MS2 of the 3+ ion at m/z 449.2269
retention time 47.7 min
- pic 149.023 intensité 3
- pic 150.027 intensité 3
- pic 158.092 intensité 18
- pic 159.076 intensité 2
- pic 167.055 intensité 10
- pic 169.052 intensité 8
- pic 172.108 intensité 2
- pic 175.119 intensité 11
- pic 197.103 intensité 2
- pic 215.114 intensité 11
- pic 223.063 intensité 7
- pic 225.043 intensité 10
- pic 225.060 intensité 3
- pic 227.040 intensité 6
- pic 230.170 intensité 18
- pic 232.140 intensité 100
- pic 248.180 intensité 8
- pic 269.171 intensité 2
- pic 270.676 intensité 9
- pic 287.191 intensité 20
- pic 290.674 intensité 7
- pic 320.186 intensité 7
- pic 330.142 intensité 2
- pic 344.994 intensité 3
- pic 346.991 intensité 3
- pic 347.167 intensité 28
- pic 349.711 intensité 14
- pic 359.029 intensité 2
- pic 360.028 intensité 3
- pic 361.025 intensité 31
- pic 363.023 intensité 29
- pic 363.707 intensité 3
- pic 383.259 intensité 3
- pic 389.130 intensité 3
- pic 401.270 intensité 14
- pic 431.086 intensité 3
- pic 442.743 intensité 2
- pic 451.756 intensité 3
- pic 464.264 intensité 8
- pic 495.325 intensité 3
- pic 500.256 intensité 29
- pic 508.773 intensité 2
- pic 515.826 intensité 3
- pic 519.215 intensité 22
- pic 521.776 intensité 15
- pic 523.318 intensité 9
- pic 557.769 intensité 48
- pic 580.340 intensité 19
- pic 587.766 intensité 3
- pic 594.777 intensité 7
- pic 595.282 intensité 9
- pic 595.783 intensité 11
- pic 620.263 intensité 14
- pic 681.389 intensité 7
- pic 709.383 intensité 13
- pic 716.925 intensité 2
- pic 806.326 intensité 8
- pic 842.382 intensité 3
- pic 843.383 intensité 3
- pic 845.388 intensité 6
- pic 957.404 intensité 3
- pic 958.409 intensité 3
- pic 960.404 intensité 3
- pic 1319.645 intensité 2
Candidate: (+229.16)-GPRGETGDDGR
Reliability: 99%
Modifications: a TMT 6/10/11-plex tag on the N-terminus
Elemental formula: C50[13C]4H89N18[15N]O21
Monoisotopic mass: 1344.6585 Da
Bonds covered: 8 of 10
Source protein: Collagen alpha-3(VI) chain (COL6A3, P12111)
Species: Homo sapiens
Observed mass: 1344.659 Da
Order not shown by the fragments: P2-R3, G4-E5
Ions assigned: 175.12 y1; 232.14 y2; 347.17 y3; 519.22 y5; 620.26 y6; 806.33 y8; 287.19 b1; 270.68 b3++; 363.71 b5++; 442.74 b7++; 500.26 b8++; 557.77 b9++; 158.09 y1-NH3; 215.11 y2-NH3; 330.14 y3-NH3; 523.32 b3-NH3; 580.34 b4-NH3; 290.67 b4-NH3++; 709.38 b5-NH3; 159.08 int(TG); 389.13 int(TGDD); 230.17 cleaved tag

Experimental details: The specimen is from Homo sapiens. Conditions of this sample: material: lung tissue; clinical group: never-smoker lung adenocarcinoma without EGFR or ALK alteration; extract: tryptic peptides, high-pH reversed-phase fraction, global proteome; fraction: 5. The peptides result from digestion with trypsin. Spectra were acquired by HCD fragmentation; the instrument was Q Exactive.